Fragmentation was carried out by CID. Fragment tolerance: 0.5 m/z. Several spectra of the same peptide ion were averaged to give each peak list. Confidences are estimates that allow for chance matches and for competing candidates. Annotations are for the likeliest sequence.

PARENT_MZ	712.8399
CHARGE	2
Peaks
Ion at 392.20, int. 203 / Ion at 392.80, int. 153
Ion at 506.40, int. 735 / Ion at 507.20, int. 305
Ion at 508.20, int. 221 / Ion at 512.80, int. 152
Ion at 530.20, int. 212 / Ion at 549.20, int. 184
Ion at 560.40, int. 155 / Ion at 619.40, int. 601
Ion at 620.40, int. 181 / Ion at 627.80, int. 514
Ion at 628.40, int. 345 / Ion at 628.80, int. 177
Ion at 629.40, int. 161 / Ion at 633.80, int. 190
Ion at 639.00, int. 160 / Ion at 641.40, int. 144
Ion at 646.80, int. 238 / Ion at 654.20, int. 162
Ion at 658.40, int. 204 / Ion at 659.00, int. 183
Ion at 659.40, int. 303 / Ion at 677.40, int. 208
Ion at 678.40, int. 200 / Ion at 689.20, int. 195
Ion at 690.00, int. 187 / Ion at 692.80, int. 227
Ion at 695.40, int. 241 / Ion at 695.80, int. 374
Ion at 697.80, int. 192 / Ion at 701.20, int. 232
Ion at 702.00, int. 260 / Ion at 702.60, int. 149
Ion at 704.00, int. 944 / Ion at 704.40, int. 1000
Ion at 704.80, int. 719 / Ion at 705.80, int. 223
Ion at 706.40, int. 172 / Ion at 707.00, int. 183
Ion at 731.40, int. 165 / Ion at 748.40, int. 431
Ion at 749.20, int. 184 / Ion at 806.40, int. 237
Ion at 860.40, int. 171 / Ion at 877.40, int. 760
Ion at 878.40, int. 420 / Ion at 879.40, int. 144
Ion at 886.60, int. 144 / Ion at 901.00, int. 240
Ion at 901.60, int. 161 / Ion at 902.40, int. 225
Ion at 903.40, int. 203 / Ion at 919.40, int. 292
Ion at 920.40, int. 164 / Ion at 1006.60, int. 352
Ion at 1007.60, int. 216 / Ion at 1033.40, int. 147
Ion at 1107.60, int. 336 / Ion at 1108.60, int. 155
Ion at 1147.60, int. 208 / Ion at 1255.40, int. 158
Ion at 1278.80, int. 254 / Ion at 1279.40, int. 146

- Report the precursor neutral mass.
  1423.665 Da = 2 × (m/z − 1.00728).

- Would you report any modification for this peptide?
  Modifications to report: none.

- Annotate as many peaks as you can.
  392.20: y3; 506.40: y4; 507.20: y4 iso1; 530.20: b5-H2O; 619.40: y5; 620.40: y5 iso1; 627.80: y10²⁺; 659.40: b6-H2O; 677.40: b6; 704.00: precursor-H2O²⁺; 731.40: y6-NH3; 748.40: y6; 806.40: b7; 877.40: y7; 878.40: y7 iso1; 901.60: b8-H2O; 919.40: b8; 920.40: b8 iso1; 1006.60: y8; 1007.60: y8 iso1; 1033.40: b9; 1107.60: y9; 1108.60: y9 iso1; 1147.60: b10; 1278.80: b11

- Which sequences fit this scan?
  VAFTEEEINNMK (confident)

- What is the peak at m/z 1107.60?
  The m/z 1107.60 peak is y9, meaning the last 9 residues (TEEEINNMK), charge 1+.

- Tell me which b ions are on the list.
  b6, b7, b8, b9, b10 and b11.

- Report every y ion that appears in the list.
  y3, y4, y5, y6, y7, y8, y9 and y10.